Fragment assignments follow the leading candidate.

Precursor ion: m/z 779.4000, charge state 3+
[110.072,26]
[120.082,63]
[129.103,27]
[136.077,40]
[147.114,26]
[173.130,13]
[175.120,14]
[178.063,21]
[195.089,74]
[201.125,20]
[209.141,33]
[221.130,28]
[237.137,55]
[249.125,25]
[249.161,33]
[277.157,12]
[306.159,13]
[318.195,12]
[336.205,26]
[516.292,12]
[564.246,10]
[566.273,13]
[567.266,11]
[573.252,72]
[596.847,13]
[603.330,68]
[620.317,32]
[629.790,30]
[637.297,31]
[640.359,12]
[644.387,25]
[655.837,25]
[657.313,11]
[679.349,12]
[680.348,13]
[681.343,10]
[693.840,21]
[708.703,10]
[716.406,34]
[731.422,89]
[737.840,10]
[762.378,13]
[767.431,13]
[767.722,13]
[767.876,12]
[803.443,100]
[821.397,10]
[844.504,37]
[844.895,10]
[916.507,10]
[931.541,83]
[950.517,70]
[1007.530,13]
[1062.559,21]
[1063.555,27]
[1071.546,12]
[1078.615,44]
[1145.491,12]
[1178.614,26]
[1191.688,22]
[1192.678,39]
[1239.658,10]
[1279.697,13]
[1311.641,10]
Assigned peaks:
- 110.072: Imm-H
- 120.082: Imm-F
- 129.103: y1-18
- 147.114: y1
- 195.089: b2
- 564.246: b10-18^2
- 566.273: b5
- 573.252: b10^2
- 629.790: b11^2
- 644.387: y5
- 731.422: y6
- 737.840: b13-18^2
- 844.504: y7
- 931.541: y8
- 1007.530: y17^2
- 1062.559: y18-18^2
- 1071.546: y18^2
- 1078.615: y9
- 1145.491: b10
- 1191.688: y10
Candidates, best first:
#1 GHQDKDTTFDLFSISNINRK 0.99
Mods: none
Elemental formula: C101H158N30O34
Precursor error: +9.6 ppm
Backbone bonds with an ion: 10 of 19
Protein match: Thrombospondin-2 (THBS2, P35442)
Residues: 19-38
Taxon: Homo sapiens
Residues the ladder does not order: G1-H2, D4-K5, D6-D10, N16-R19

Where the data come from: Sample from Homo sapiens. The peptide ions were fragmented by HCD.